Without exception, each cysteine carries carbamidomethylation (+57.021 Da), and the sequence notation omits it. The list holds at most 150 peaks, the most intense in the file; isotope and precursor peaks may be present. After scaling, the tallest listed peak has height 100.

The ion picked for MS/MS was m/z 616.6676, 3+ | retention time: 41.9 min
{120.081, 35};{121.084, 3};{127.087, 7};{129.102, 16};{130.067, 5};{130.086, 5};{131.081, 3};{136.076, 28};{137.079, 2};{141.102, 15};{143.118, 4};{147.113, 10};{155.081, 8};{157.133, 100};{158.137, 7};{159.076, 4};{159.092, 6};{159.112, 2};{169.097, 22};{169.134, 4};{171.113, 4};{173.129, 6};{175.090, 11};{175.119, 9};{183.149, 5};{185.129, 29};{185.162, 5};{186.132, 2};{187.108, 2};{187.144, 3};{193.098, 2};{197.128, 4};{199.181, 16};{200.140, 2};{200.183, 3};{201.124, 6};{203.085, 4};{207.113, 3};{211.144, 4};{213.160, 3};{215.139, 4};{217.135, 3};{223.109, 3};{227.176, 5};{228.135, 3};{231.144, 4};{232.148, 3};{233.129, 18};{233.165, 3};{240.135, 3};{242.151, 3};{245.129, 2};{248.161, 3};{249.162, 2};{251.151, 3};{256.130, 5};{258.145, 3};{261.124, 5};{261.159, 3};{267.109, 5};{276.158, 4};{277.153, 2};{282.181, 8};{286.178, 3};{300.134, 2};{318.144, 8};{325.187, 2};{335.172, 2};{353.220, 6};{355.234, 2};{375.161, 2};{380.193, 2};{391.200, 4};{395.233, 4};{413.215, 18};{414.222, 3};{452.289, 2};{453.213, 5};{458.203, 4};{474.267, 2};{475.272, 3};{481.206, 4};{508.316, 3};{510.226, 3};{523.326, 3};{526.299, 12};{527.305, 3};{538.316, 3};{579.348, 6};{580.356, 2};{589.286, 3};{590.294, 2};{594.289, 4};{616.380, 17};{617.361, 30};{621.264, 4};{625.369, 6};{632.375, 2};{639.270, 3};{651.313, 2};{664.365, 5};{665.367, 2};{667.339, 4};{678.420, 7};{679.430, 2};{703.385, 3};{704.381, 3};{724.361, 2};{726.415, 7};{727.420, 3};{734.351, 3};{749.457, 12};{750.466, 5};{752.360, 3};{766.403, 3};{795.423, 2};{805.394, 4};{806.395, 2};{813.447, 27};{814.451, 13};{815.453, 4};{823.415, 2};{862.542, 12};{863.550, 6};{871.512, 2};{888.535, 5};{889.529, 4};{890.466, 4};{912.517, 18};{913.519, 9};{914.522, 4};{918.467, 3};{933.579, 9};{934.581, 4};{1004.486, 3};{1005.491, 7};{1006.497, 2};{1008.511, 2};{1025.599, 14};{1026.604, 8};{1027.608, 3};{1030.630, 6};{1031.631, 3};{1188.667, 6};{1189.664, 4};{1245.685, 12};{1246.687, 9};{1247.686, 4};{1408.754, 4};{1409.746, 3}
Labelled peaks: 147.113 y1 +K | 276.158 y2 +E | 413.215 y3 +H | 207.113 y3²⁺ | 526.299 y4 +L | 625.369 y5 +V | 726.415 y6 +T | 813.447 y7 +S | 912.517 y8 +V | 1025.599 y9 +L | 1188.667 y10 +Y | 1245.685 y11 +G | 1408.754 y12 +Y | 185.129 b2 +AI | 286.178 b3 +T | 129.102 y1-H2O | 130.086 y1-NH3 | 258.145 y2-H2O | 130.067 y2-NH3²⁺ | 325.187 b4-H2O | 805.394 b8-H2O | 918.467 b9-H2O | 157.133 a2 | 127.087 internal GP-CO | 131.081 internal TG-CO | 155.081 internal GP | 159.076 internal TG | 159.112 internal VS-CO | 169.097 internal VS-H2O | 173.129 internal TV-CO | 187.108 internal VS | 187.144 internal IT-CO | 197.128 internal IT-H2O | 201.124 internal TV | 213.160 internal LV | 215.139 internal IT | 233.129 internal PY-CO | 249.162 internal YL-CO | 251.151 internal LH | 256.130 internal TGP | 261.124 internal PY | 267.109 internal HE | 277.153 internal YL | 318.144 internal GPY | 380.193 internal LHE | 481.206 internal PYGY | 136.076 immonium Y | 137.079 immonium Y iso1 | 158.137 a2 iso1 | 186.132 b2 iso1 | 414.222 y3 iso1 | 527.305 y4 iso1 | 727.420 y6 iso1 | 806.395 b8-H2O iso1 | 814.451 y7 iso1 | 815.453 y7 iso2 | 913.519 y8 iso1 | 914.522 y8 iso2 | 1026.604 y9 iso1 | 1027.608 y9 iso2 | 1189.664 y10 iso1 | 1246.687 y11 iso1 | 1247.686 y11 iso2 | 1409.746 y12 iso1
Proposed sequence: AITGPYGYLVSTVLHEK, 99%
Formula: C86H134N20O25 | Calculated monoisotopic mass: 1846.9829 Da | Mass error: -1.0 ppm | Neutral mass: 1846.981 Da

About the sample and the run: Peptides were generated by digestion with trypsin. Spectra from Q Exactive HF, fragmentation method HCD.